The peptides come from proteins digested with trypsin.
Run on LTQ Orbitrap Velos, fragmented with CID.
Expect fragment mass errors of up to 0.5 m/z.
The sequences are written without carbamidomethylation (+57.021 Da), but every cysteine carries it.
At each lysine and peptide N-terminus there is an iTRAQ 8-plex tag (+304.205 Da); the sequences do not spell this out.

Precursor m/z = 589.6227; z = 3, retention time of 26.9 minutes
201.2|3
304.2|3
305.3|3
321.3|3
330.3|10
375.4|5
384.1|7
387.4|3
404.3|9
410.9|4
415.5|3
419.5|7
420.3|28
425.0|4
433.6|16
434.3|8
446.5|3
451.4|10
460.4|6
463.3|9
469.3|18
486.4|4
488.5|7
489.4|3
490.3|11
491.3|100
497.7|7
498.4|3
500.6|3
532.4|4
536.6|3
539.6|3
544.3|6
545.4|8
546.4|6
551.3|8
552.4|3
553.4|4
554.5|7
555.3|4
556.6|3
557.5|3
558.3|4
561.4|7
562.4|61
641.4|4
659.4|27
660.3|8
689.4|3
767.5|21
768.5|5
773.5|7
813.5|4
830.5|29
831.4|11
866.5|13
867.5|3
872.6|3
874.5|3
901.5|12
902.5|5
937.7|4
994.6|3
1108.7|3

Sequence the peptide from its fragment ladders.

The precursor sits at m/z 589.6227 with charge 3+, so the neutral mass is 1765.846 Da.

The y series goes from the C-terminus, and its starting value is water plus a proton (19.018):
y2 304.2: +285.2 = a gap that could be E + R, or V + W
y4 562.4: +258.2 = perhaps E + E
y5 659.4: +97.0 = P
y6 773.5: +114.1 = N
y7 830.5: +57.0 = G
y8 901.5: +71.0 = A
What remains between the final y ion and the whole peptide (MH+)? 865.4 = a gap that could be E + K(+304.21), after taking off the terminal +304.21

From the N-terminus, the b series, with one proton (1.007) as its origin:
b1 404.3: +403.3 = V with the terminal +304.21
b2 551.3: +147.0 = perhaps F, or M(+15.99)
b4 767.5: +216.2 = a gap that could be D + T, or E + S
b5 866.5: +99.0 = V
b6 937.7: +71.2 = A
b7 994.6: +56.9 = G
b8 1108.7: +114.1 = N

From these steps alone: V<147.0><216.2>VAGNP<258.2><285.2>.

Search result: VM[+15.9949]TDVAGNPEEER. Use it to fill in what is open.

M[+15.9949] weighs 147.035, for the gap of 147.0.
TD weighs 216.075, for the gap of 216.2.
EE weighs 258.085, for the gap of 258.2.
ER weighs 285.144, for the gap of 285.2.
Its calculated mass is 1765.846 Da, and the precursor gives 1765.846.

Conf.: 0.99
Annotation: 304.2 (y(2)), 562.4 (y(4)), 659.4 (y(5)), 330.3 (y(5)++), 773.5 (y(6)), 387.4 (y(6)++), 830.5 (y(7)), 901.5 (y(8)), 451.4 (y(8)++), 558.3 (y(10)++), 404.3 (b(1)), 551.3 (b(2)), 767.5 (b(4)), 866.5 (b(5)), 937.7 (b(6)), 469.3 (b(6)++), 994.6 (b(7)), 1108.7 (b(8)), 544.3 (y(4)-H2O), 641.4 (y(5)-H2O), 813.5 (y(7)-NH3), 552.4 (b(2) iso1), 660.3 (y(5) iso1), 768.5 (b(4) iso1), 831.4 (y(7) iso1), 867.5 (b(5) iso1), 902.5 (y(8) iso1)